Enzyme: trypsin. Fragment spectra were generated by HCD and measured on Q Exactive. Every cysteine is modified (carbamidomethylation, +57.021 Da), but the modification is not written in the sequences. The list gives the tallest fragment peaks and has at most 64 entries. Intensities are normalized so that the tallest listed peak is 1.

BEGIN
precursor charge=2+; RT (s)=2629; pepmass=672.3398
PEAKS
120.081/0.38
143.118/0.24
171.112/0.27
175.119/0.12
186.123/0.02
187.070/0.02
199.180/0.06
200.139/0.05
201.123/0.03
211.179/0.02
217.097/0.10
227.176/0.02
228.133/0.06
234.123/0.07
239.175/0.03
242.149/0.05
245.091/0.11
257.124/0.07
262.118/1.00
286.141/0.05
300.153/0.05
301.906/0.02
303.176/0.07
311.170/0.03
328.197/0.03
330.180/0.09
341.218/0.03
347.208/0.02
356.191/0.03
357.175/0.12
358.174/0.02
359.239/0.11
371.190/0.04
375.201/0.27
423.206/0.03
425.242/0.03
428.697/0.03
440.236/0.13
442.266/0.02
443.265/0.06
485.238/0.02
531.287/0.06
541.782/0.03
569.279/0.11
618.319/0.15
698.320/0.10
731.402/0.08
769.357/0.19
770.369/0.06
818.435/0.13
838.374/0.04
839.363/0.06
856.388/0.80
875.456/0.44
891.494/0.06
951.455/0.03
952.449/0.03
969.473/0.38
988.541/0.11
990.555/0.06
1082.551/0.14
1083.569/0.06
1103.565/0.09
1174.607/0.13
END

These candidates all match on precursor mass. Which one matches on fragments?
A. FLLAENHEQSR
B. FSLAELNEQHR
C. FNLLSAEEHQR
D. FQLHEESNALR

Result: C, FNLLSAEEHQR. The number of matched b and y ions is 2 for A, 3 for B, 14 for C and 2 for D.

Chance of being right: 99%
Marked peaks:
ion	m/z
imm. F	120.08
y1	175.12
internal-LL-CO	199.18
internal-NL-CO	200.14
internal-LS	201.12
internal-LL	227.18
internal-NL	228.13
a2	234.12
b2-NH3	245.09
b2	262.12
y2	303.18
internal-NLL	341.22
a3	347.21
b3-NH3	358.17
b3	375.20
y3-NH3	423.21
y7 2+	428.70
y3	440.24
y8 2+	485.24
y9 2+	541.78
y4	569.28
y5	698.32
y6	769.36
y7-H2O	838.37
y7-NH3	839.36
y7	856.39
y8-H2O	951.46
y8-NH3	952.45
y8	969.47
y9	1082.55